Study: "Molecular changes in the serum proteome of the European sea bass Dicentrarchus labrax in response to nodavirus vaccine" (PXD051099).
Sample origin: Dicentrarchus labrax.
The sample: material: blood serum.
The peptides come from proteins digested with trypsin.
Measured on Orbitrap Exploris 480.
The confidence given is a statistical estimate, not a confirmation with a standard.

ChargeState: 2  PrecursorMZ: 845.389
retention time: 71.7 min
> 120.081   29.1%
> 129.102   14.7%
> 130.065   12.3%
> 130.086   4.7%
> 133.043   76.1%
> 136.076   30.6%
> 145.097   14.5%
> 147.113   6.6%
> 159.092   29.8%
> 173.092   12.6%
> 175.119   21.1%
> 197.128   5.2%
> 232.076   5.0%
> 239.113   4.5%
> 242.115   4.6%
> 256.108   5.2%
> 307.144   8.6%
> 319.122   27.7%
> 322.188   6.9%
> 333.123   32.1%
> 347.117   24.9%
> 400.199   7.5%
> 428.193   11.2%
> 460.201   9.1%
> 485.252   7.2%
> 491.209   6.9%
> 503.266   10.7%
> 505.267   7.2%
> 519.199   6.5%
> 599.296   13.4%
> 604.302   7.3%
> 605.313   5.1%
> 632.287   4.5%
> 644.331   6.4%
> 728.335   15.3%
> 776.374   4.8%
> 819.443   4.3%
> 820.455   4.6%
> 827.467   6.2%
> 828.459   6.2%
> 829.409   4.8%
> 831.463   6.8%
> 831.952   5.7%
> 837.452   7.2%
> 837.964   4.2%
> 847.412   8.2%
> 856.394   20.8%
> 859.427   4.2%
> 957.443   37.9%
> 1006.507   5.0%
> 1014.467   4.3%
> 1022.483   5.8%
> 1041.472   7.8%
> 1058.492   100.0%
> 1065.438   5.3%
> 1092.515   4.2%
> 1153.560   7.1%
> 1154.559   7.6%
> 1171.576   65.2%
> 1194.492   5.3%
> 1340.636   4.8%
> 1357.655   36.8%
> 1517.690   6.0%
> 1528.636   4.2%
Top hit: TAC(+57.02)WLTTQENYFR
Conf.: very strong, 99%
Modified residues: carbamidomethylation on C3
Molecular formula: C75H108N20O23S
Share of listed intensity explained: 75%
Backbone bonds with an ion: 11 of 12
Protein match: Complement C4B (Chido/Rodgers blood group) (LOC127366977, A0A8C4ES51)
Precursor neutral mass: 1688.763 Da
Assigned peaks: y(1) = 175.119, y(2) = 322.188, y(3) = 485.252, y(4) = 599.296, y(5) = 728.335, y(6) = 856.394, y(7) = 957.443, y(8) = 1058.492, y(9) = 1171.576, y(10) = 1357.655, y(11) = 1517.690, b(2) = 173.092, b(3) = 333.123, b(4) = 519.199, b(5) = 632.287, y(8)-NH3 = 1041.472, y(9)-H2O = 1153.560, y(9)-NH3 = 1154.559, y(10)-NH3 = 1340.636, a(2) = 145.097, a(4) = 491.209, internal AC(+57.02) = 232.076, internal C(+57.02)W-CO = 319.122, internal C(+57.02)W = 347.117, internal C(+57.02)WL = 460.201, immonium F = 120.081, immonium C(cam) = 133.043, immonium Y = 136.076, immonium W = 159.092